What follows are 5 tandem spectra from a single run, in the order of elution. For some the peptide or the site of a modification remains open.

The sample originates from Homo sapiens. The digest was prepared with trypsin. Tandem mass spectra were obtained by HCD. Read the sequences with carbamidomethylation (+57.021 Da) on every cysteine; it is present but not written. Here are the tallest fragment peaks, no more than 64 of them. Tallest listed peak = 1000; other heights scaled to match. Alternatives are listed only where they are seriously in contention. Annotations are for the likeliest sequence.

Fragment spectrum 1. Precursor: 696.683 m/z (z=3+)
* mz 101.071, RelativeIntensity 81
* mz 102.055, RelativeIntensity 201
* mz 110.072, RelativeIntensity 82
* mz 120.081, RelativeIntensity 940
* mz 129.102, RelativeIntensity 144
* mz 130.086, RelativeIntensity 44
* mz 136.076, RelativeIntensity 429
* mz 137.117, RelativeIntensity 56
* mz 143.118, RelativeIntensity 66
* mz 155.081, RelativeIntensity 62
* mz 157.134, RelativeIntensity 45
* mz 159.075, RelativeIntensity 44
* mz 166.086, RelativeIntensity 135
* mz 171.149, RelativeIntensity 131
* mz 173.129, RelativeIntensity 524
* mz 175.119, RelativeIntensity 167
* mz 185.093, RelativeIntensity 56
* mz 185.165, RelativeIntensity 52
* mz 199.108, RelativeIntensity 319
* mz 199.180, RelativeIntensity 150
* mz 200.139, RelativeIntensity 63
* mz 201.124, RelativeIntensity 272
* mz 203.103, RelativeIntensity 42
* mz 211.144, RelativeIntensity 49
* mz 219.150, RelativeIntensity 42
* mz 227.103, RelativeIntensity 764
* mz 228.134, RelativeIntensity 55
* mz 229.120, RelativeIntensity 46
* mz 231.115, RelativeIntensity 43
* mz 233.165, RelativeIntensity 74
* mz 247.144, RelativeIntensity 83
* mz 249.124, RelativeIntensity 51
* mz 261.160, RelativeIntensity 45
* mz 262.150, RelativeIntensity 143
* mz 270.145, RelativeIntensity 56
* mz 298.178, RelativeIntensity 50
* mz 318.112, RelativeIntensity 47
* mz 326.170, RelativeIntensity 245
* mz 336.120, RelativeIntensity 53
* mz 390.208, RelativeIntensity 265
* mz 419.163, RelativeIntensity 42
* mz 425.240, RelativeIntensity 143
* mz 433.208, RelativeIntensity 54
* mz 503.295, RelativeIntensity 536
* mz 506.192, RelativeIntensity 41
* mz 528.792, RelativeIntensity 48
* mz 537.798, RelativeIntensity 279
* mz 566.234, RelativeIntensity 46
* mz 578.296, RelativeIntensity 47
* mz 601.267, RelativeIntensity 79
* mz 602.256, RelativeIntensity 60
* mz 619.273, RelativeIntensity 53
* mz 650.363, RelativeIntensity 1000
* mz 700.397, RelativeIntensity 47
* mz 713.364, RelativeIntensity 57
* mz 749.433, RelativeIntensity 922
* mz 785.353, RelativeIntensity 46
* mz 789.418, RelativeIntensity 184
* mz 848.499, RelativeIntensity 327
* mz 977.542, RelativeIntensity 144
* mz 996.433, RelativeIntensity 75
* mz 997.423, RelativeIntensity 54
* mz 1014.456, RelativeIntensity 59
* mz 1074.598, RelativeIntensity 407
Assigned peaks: 175.12 [y1 +R], 262.15 [y2 +S], 390.21 [y3 +Q], 503.30 [y4 +L], 650.36 [y5 +F], 749.43 [y6 +V], 848.50 [y7 +V], 977.54 [y8 +E], 1074.60 [y9 +P], 537.80 [y9^2], 201.12 [b2 +SI], 1014.46 [b9], 528.79 [y9-H2O^2], 270.15 [b3-H2O], 619.27 [b6-H2O], 996.43 [b9-H2O], 173.13 [a2], 185.09 [internal TT-H2O], 199.11 [internal EP-CO], 203.10 [internal TT], 219.15 [internal VF-CO], 227.10 [internal EP], 229.12 [internal EV], 231.12 [internal TF-H2O], 233.17 [internal FL-CO], 247.14 [internal VF], 249.12 [internal TF], 261.16 [internal FL], 318.11 [internal SM(ox)T-H2O], 326.17 [internal PEV], 336.12 [internal SM(ox)T], 425.24 [internal PEVV], 101.07 [imm Q], 102.06 [imm E], 120.08 [imm F]
Suggested sequence: SISM(ox)TTFTEPEVVFLQSR
Confidence: high
Modifications: oxidation on M4
Theoretical neutral mass: 2087.0245 Da
Bonds covered: 10 of 17
Protein match: Arf-GAP domain and FG repeat-containing protein 2 (AGFG2, O95081)

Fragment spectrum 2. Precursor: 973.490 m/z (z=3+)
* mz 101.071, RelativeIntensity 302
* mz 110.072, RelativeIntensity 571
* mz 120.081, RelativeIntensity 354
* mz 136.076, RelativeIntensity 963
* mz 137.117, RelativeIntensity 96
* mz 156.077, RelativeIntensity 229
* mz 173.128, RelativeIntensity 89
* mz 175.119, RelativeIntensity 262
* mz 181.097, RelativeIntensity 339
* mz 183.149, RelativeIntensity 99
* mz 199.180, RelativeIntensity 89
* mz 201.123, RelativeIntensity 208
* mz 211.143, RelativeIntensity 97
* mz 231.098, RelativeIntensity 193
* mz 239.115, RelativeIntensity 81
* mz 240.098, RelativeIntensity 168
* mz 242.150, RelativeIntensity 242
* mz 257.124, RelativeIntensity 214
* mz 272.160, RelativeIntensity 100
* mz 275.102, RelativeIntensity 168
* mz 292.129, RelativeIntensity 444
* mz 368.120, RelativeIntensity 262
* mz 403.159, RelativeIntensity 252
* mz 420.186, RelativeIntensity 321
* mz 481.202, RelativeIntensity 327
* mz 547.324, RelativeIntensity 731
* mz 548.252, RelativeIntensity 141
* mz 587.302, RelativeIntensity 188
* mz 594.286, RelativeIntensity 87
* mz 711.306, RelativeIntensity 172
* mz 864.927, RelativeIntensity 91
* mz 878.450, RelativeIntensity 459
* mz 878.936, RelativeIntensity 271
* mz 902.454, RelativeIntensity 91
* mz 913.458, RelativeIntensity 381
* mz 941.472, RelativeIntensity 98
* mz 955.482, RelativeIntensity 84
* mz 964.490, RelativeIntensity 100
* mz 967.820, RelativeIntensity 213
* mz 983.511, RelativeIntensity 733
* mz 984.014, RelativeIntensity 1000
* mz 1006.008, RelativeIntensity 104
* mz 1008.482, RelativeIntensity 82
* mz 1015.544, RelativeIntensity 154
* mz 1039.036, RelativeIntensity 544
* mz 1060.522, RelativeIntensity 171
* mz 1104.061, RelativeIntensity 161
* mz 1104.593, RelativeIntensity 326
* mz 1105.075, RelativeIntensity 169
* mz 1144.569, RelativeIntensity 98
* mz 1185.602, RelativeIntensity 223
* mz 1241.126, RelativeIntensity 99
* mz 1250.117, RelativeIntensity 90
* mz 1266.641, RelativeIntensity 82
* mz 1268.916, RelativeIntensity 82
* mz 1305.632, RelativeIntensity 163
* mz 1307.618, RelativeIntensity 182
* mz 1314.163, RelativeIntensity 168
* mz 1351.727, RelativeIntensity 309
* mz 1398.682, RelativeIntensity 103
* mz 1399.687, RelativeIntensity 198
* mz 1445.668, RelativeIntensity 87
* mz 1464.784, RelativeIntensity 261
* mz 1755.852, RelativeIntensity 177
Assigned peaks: 175.12 [y1 +R], 587.30 [y5], 902.45 [y8 +VTD], 1015.54 [y9 +L], 1144.57 [y10 +E], 1307.62 [y11 +Y], 1755.85 [y15], 878.45 [y15^2], 983.51 [y17^2 +PL], 1104.59 [y19^2 +LQ(deam)], 1250.12 [y21^2 +QY], 1314.16 [y22^2 +Q], 292.13 [b2 +YQ], 420.19 [b3 +Q], 548.25 [b4 +Q], 711.31 [b5 +Y], 1039.04 [y18-H2O^2], 1241.13 [y21-H2O^2], 1305.63 [y22-NH3^2], 275.10 [b2-NH3], 403.16 [b3-NH3], 878.94 [b14-H2O^2], 1266.64 [b21-H2O^2], 967.82 [parent-NH3^3], 173.13 [internal VT-CO], 183.15 [internal PL-CO], 201.12 [internal VT], 211.14 [internal PL], 239.12 [internal TH], 257.12 [internal QQ], 101.07 [imm Q], 110.07 [imm H], 120.08 [imm F], 136.08 [imm Y], 984.01 [y17^2 isotope]
Suggested sequence: YQQQYLQ(deam)PLPLTHYELVTDAFGHR
Confidence: medium
Close rivals: YQQQYLQPLPLTHYELVTDAFGHR isolated at M+1, very low
Protein match: RNA-binding protein 15 (RBM15, Q96T37)

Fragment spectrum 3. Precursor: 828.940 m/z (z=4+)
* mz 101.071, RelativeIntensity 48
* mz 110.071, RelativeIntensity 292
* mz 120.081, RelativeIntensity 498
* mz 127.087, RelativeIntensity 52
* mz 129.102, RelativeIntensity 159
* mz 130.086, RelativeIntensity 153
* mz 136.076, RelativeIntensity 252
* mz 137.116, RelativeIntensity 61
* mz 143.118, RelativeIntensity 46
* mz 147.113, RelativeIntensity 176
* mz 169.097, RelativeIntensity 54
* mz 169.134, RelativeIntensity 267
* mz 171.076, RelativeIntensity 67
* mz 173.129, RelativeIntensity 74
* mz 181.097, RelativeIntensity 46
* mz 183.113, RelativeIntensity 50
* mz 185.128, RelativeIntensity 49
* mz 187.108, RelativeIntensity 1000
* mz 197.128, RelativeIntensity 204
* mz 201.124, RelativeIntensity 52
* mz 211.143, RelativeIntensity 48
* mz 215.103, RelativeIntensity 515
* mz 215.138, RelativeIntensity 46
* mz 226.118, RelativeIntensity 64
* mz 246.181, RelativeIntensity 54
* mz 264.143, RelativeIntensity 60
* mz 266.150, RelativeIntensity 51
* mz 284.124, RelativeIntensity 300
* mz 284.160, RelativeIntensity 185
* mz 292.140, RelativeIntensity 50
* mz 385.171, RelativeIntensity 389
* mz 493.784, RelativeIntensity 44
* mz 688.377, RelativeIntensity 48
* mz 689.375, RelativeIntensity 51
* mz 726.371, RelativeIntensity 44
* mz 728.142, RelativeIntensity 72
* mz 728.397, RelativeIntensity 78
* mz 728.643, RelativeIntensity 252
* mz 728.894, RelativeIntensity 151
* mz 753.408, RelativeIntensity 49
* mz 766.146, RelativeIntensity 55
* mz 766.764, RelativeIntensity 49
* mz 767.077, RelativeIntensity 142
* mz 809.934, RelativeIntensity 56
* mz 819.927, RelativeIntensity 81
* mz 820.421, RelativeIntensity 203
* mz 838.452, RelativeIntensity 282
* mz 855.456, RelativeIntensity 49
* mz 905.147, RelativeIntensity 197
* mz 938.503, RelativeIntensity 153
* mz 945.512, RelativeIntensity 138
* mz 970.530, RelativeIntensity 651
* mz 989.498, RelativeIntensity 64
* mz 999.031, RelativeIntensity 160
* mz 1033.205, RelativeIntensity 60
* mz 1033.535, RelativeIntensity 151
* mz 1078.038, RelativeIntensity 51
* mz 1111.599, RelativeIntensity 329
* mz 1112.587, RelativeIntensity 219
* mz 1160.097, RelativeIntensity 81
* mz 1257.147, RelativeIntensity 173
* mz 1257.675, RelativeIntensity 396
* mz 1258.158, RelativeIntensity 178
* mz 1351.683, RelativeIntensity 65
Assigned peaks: 147.11 [y1 +K], 246.18 [y2 +V], 999.03 [y17^2], 1111.60 [y19^2 +PQ], 1257.15 [y22^2 +PGH], 838.45 [y22^3], 905.15 [y24^3 +SL], 970.53 [y26^3 +PV], 753.41 [y27^4 +T], 1033.21 [y28^3 +S], 215.10 [b2 +DV], 129.10 [y1-H2O], 130.09 [y1-NH3], 215.14 [y4-NH3^2], 284.12 [b3-H2O], 385.17 [b4-H2O], 187.11 [a2], 169.13 [internal PV-CO], 173.13 [internal SL-CO], 183.11 [internal SL-H2O], 197.13 [internal PV], 201.12 [internal SL], 211.14 [internal LP], 226.12 [internal PQ], 266.15 [internal PVS-H2O], 284.16 [internal PVS], 292.14 [internal PGH], 101.07 [imm Q], 110.07 [imm H], 120.08 [imm F], 136.08 [imm Y], 1033.54 [y28^3 isotope]
Suggested sequence: DVSTPVSLPGHPQPFFYSLQSLRPSQVTVK isolated at M+1
Confidence: fairly high
Modifications: none
Theoretical neutral mass: 3310.7350 Da
Bonds covered: 9 of 29
Protein match: WD repeat- and FYVE domain-containing protein 4 (WDFY4, Q6ZS81)

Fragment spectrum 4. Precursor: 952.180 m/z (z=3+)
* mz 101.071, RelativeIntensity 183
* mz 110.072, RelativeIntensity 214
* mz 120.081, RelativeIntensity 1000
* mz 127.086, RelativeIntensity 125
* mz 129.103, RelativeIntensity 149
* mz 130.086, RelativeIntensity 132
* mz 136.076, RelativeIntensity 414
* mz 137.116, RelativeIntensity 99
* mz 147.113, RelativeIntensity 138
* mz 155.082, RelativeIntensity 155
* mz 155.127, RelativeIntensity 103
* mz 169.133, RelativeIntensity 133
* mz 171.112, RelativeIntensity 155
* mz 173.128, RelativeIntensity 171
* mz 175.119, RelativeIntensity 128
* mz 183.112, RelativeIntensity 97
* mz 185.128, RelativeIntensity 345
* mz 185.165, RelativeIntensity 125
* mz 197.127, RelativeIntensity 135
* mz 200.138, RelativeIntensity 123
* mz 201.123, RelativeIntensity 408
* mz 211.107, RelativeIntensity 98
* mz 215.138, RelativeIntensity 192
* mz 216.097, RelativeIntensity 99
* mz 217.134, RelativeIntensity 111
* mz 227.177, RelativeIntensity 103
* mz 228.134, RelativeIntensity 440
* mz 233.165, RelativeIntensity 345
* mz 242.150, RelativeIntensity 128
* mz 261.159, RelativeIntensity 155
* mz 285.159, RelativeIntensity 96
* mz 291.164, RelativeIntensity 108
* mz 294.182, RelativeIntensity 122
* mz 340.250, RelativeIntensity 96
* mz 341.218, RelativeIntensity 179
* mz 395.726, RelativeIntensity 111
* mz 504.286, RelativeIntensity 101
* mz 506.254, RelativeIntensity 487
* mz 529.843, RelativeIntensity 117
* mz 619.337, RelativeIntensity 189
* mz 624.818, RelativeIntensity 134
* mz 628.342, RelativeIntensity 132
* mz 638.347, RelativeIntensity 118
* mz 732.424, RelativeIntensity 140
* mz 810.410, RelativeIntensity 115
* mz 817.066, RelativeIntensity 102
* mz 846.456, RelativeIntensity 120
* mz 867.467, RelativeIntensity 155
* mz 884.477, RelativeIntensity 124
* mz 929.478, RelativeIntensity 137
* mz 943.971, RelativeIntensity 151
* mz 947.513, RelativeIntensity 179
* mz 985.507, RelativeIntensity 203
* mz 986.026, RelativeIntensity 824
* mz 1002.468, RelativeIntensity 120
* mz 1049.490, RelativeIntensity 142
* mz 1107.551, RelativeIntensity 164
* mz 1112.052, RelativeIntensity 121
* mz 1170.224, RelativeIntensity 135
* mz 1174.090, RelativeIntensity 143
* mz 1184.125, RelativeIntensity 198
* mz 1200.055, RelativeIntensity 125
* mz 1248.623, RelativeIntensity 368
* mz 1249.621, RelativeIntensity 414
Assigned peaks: 147.11 [y1 +K], 291.16 [y3 +GS], 506.25 [y5 +SQ], 619.34 [y6 +L], 732.42 [y7 +I], 846.46 [y8 +N], 947.51 [y9 +T], 1107.55 [y10 +C], 985.51 [y18^2], 228.13 [b2 +VQ], 341.22 [b3 +L], 884.48 [b9], 129.10 [y1-H2O], 130.09 [y1-NH3], 1248.62 [y24-NH3^2], 211.11 [b2-NH3], 867.47 [b9-NH3], 200.14 [a2], 294.18 [internal PPV], 101.07 [imm Q]
Suggested sequence: VQLATSIGNPPVSLLQQCTNILSQGSK isolated at M+1
Confidence: fairly high
Modifications: only the fixed ones
Theoretical neutral mass: 2852.5066 Da
Bonds covered: 11 of 26
Protein match: General vesicular transport factor p115 (USO1, O60763)

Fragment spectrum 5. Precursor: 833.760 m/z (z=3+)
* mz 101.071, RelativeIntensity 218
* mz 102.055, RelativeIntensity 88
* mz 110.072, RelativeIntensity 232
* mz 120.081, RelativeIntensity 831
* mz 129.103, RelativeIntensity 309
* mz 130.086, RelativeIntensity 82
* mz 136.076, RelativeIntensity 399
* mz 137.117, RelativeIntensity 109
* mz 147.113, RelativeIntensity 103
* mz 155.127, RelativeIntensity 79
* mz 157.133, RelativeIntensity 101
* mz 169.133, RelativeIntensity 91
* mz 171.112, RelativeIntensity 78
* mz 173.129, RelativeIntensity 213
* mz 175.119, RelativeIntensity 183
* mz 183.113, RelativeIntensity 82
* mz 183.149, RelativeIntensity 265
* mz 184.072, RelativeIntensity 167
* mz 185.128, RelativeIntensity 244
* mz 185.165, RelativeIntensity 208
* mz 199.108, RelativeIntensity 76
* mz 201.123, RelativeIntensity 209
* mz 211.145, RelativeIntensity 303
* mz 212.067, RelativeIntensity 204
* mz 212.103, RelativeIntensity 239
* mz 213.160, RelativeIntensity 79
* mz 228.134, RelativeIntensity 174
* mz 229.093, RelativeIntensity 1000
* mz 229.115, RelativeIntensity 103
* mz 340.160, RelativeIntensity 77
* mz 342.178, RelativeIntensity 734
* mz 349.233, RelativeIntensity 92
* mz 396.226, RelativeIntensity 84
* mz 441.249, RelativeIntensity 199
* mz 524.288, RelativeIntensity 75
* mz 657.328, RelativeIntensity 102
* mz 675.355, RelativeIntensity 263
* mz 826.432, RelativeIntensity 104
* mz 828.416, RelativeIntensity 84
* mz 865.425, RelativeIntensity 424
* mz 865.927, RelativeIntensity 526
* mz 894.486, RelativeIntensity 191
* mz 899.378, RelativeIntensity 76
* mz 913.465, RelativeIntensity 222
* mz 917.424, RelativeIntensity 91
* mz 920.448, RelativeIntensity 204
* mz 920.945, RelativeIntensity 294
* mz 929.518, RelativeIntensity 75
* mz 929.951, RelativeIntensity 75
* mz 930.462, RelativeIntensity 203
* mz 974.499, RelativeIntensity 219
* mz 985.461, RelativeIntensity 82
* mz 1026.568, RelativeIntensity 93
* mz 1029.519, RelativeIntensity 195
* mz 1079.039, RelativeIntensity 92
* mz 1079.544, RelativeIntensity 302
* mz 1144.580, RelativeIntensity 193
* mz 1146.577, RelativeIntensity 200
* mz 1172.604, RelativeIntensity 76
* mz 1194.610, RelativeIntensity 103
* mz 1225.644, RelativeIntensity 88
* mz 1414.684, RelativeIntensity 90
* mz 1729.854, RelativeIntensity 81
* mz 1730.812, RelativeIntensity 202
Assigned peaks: 175.12 [y1 +R], 826.43 [y6], 913.47 [y7 +S], 1026.57 [y8 +L], 1225.64 [y10 +AQ], 1729.85 [y14], 865.43 [y14^2], 1029.52 [y17^2 +TVQ], 1079.04 [y18^2 +V], 229.09 [b2 +NN], 342.18 [b3 +L], 441.25 [b4 +V], 920.45 [y15-H2O^2], 920.95 [y15-NH3^2], 212.07 [b2-NH3], 524.29 [b5-H2O], 173.13 [internal VT-CO], 183.11 [internal VT-H2O], 185.17 [internal LV-CO], 201.12 [internal VT], 213.16 [internal LV], 228.13 [internal NL], 101.07 [imm Q], 102.06 [imm E], 110.07 [imm H], 120.08 [imm F], 865.93 [y14^2 isotope], 1079.54 [y18^2 isotope]
Suggested sequence: NNLVTVQPEMFAQLSHLQCLR isolated at M+1
Confidence: medium
Close rivals: NNLVTVQ(deam)PEMFAQLSHLQCLR, very low
Protein match: Toll-like receptor 9 (TLR9, Q9NR96)